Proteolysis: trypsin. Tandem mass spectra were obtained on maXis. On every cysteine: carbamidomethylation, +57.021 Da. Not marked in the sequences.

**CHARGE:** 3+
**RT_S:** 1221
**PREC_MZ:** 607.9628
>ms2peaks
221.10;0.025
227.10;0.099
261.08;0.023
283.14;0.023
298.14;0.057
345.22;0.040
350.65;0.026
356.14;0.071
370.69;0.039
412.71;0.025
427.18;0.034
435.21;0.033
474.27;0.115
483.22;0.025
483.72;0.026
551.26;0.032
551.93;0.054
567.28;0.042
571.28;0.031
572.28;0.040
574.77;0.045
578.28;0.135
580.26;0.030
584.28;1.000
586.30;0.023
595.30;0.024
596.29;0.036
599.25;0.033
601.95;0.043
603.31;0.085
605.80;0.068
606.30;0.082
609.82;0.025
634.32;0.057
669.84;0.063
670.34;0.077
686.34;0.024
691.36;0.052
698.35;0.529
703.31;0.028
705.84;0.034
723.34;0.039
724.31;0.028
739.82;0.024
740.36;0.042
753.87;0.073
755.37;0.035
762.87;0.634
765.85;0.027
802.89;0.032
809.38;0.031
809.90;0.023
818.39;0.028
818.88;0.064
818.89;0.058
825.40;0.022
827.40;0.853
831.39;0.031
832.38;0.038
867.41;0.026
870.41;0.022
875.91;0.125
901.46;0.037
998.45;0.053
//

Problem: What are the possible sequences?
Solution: APEEGALREEHEEAVR, probability 99%

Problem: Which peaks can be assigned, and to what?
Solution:
345.22,y3
474.27,y4
603.31,y5
740.36,y6
370.69,y6^2
435.21,y7^2
998.45,y8
634.32,y10^2
669.84,y11^2
698.35,y12^2
762.87,y13^2
827.40,y14^2
551.93,y14^3
875.91,y15^2
584.28,y15^3
298.14,b3
427.18,b4
412.71,b8^2
723.34,y6-NH3
753.87,y13-H2O^2
818.39,y14-H2O^2
818.88,y14-NH3^2
867.41,y15-NH3^2
765.85,b14-H2O^2
601.95,prec-H2O^3
227.10,int PE
356.14,int PEE
670.34,y11^2 M+1